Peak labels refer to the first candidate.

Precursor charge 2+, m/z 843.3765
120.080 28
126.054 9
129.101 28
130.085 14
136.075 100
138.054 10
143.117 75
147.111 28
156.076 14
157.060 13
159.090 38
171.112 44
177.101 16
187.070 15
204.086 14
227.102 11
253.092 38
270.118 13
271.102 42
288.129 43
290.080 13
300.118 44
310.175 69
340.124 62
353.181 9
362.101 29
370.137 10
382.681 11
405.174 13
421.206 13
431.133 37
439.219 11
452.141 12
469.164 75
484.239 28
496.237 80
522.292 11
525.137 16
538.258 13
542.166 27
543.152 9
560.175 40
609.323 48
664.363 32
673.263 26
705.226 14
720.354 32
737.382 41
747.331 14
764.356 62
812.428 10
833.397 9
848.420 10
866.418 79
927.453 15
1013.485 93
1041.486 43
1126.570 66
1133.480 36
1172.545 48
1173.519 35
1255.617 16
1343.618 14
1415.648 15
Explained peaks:
y1 +K 147.111
y2 +Y 310.175
y3 +E 439.219
y4 +G 496.237
y5 +L 609.323
y6 +Q 737.382
y7 +E 866.418
y8 +F 1013.485
y9 +L 1126.570
y10 +E 1255.617
y11 +C[Carbamidomethyl] 1415.648
b1 +[Formyl]-Q 157.060
b2 +N 271.102
b3 +C[Carbamidomethyl] 431.133
b4 +E 560.175
b5 +L 673.263
y1-H2O 129.101
y1-NH3 130.085
y3-H2O 421.206
y6-NH3 720.354
y7-H2O 848.420
b2-H2O 253.092
b4-H2O 542.166
b4-NH3 543.152
int LG-CO 143.117
int LG 171.112
int GE 187.070
int C[Carbamidomethyl]E 290.080
int FEQ 405.174
Imm-F 120.080
Imm-Y 136.075
First choice: [Formyl]-QNC[Carbamidomethyl]ELFEQLGEYK
Assignment confidence: 0.90
Modifications: formylation on the N-terminus and carbamidomethylation on C3
Matched intensity: 59%
Bond coverage: 12 of 12
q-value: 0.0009
Source protein: Albumin (ALB, P02768)
Protein positions: 414-426

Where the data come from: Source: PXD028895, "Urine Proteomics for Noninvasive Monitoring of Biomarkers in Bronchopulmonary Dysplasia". The sample analysed here came from Homo sapiens. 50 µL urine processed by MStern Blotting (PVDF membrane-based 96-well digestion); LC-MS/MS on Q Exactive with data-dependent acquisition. Recorded for this sample: material: urine; time: within 72 hours of birth; extract: MStern Blotting tryptic digest. Protein digestion was performed with trypsin. Acquisition details: instrument Q Exactive, fragmentation HCD.